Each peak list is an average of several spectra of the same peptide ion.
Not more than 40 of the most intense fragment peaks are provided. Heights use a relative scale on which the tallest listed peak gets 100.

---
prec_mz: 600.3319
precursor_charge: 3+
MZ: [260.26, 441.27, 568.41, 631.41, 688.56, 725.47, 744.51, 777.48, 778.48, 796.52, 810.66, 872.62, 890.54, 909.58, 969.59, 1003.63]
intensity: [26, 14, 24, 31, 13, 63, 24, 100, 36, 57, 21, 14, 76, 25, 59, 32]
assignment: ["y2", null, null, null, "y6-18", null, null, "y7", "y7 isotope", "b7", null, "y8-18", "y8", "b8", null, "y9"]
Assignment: DLKPDNLLIAHDGHIK
Match probability: 90%
Next best: none found
PTMs: none | Molecular formula: C80H131N23O24 | Matched intensity: 62% | Order not shown by the fragments: D1-L7, A10-H14, I15-K16

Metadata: The sample comes from Zea mays. Fragmentation: HCD. Fragment m/z values are accurate only to about 0.5.